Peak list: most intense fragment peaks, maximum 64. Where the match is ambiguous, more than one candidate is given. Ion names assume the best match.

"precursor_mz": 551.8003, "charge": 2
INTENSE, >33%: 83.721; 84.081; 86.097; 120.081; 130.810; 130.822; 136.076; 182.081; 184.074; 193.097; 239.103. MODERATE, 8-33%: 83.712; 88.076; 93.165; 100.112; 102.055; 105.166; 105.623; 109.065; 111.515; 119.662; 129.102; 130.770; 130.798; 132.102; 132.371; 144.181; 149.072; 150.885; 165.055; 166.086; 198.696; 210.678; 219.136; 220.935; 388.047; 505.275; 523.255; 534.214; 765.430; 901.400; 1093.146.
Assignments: 182.08 = y1 +Y | 239.10 = y2 +G | 505.28 = b4 | 765.43 = b6 +LF | 84.08 = immonium K-NH3 | 86.10 = immonium L/I | 120.08 = immonium F | 136.08 = immonium Y
Hits:
1. KYNVLFVGY: 99%
PTMs: none
Molecular formula: C55H79N11O13
Intensity explained: 43%
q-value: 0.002
Order taken from the database: K1-V4, L5-F6

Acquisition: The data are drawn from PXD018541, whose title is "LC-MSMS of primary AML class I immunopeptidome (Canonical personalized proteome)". Sample organism: Homo sapiens. About 98 million thawed leukemic blasts were snap-frozen. MHC class I peptides were immunopurified and analysed by label-free LC-MS/MS on a Q Exactive HF, mostly in two technical replicates per sample. Experimental condition: material: leukemic blasts; clinical group: acute myeloid leukemia; extract: MHC class I peptides. Data were acquired on peptides that had not been treated with a protease. The experiment used Q Exactive HF as its mass spectrometer.